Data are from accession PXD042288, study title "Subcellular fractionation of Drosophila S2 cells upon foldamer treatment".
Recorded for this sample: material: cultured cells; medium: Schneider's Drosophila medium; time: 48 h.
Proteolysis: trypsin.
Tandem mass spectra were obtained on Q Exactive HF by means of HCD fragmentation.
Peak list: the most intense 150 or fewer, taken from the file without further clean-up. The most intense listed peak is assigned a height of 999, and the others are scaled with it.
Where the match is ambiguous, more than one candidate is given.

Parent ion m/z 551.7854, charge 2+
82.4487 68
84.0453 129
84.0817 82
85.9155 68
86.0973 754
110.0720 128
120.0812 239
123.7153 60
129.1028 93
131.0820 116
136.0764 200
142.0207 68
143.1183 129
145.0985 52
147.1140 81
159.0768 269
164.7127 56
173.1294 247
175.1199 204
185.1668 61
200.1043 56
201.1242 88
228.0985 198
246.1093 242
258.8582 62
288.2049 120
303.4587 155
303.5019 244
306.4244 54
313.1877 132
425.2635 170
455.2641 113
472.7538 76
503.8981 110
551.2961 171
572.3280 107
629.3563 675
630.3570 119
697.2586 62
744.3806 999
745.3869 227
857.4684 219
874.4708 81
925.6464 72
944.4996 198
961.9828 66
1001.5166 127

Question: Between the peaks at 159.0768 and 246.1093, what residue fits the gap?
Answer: The residue matching the gap of 87.0325 is serine (S), residue mass 87.0320.

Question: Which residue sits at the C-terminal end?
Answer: Arginine, written R.

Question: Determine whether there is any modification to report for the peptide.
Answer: No, nothing to report.

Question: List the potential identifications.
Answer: {"TGSIDGFHLR": "very high"}

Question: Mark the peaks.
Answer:
- immonium L/I, 86.10
- immonium H, 110.07
- immonium F, 120.08
- a2, 131.08
- b2, 159.08
- internal SI-CO, 173.13
- y1, 175.12
- internal SI, 201.12
- b3-H2O, 228.10
- b3, 246.11
- y2, 288.20
- y3, 425.26
- y8++, 472.75
- y4, 572.33
- y5, 629.36
- y5 isotope, 630.36
- y6, 744.38
- y6 isotope, 745.39
- y7, 857.47
- y8, 944.50
- y9, 1001.52

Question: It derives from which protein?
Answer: Calpain-B (CalpB, Q9VT65), residues 843 to 852.

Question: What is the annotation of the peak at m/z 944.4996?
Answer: You are looking at y8 at m/z 944.4996, which corresponds to the last 8 residues (SIDGFHLR), charge 1+.

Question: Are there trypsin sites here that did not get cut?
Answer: No missed sites.

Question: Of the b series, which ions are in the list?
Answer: b2 and b3.